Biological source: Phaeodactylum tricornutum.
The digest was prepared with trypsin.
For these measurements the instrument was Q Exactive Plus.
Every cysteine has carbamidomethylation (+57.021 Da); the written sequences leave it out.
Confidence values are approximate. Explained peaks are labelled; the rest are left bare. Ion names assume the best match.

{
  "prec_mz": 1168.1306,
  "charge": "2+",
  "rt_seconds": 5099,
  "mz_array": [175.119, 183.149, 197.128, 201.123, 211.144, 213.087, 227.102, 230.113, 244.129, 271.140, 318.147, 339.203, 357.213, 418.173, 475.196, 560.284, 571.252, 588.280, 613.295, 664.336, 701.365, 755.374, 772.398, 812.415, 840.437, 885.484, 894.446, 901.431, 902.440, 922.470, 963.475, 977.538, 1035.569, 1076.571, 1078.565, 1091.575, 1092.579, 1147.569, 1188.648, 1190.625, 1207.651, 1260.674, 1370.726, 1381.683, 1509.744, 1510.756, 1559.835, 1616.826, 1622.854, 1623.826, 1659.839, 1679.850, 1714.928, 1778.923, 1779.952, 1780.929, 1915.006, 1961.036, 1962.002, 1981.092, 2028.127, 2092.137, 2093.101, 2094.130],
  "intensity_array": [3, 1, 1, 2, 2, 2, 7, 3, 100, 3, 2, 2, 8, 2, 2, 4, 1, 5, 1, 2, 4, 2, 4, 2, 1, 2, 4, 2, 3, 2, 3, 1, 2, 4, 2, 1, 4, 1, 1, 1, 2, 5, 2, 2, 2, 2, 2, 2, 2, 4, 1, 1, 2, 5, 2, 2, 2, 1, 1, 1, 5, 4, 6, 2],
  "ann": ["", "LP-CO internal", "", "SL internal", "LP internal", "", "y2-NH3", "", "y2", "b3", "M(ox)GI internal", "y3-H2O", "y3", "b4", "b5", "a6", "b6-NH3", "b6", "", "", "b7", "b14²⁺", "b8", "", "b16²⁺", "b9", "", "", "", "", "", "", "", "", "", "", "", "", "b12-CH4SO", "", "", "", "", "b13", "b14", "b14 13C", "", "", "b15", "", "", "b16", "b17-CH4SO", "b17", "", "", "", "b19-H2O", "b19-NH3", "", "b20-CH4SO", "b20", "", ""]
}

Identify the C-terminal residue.
Q = glutamine.

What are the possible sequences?
AAQM(ox)GILALMVHEQLGVSLLPQ
Est. probability: 99%
Competing matches: n/a

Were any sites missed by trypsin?
It has none.

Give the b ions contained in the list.
b3, b4, b5, b6, b7, b8, b9, b13, b14, b15, b16, b17 and b20.

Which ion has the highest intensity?
The signal at m/z 244.129 is annotated y2: the last 2 residues (PQ), charge 1+.

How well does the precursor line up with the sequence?
m/z (calc) = 1168.1293; error = +1.2 ppm.